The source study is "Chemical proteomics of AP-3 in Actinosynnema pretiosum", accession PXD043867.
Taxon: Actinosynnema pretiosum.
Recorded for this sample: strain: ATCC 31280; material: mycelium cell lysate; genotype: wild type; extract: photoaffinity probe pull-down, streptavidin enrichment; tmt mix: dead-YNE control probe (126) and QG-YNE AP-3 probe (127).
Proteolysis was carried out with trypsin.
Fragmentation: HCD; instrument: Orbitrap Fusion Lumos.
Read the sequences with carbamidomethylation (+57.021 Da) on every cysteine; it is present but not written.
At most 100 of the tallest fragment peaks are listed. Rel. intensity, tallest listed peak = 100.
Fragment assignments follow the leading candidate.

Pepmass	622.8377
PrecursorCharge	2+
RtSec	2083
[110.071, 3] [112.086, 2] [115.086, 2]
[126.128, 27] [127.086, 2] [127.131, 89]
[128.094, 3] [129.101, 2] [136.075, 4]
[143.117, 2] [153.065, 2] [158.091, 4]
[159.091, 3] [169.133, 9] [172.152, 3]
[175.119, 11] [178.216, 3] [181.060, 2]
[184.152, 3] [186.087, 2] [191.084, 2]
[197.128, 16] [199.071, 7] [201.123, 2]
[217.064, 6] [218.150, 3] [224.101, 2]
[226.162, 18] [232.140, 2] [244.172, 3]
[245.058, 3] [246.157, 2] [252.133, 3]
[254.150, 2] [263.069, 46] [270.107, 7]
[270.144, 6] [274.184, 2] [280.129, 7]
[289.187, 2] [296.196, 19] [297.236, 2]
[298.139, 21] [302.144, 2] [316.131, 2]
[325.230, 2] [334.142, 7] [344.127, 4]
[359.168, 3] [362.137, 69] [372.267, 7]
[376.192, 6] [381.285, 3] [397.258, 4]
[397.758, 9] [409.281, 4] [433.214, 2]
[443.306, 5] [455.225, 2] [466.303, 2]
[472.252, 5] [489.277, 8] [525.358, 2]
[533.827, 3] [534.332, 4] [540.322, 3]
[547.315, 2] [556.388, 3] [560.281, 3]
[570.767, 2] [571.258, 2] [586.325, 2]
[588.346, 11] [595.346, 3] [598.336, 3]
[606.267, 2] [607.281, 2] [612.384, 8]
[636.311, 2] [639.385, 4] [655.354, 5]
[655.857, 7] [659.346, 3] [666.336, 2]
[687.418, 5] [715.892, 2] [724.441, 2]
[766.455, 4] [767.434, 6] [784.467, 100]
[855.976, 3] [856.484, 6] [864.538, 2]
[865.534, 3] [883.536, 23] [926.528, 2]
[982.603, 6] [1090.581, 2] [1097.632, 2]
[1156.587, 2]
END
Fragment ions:
  112.09 immonium R-NH3
  158.09 y1-NH3
  169.13 internal VP-CO
  175.12 y1
  197.13 internal VP
  199.07 b2-CH4SO
  232.14 y2
  245.06 b2-H2O
  263.07 b2
  296.20 internal VVP
  298.14 b3-CH4SO
  302.14 y3-NH3
  334.14 a3
  344.13 b3-H2O
  359.17 y4-NH3
  362.14 b3
  376.19 y4
  409.28 internal PVVL
  466.30 internal PVVLG
  472.25 y5-NH3
  489.28 y5
  588.35 y6
  687.42 y7
  766.46 y8-H2O
  767.43 y8-NH3
  784.47 y8
  883.54 y9
  982.60 y10
  1097.63 y11
Interpretation: M(+15.99)DVVPVVLGSGR
Match confidence: 0.99
Next best: none
Theoretical neutral mass: 1243.6595 Da; Matched intensity: 54%; Bond coverage: 10 of 11; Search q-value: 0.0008; Order not fixed by the main ion series: G9-S10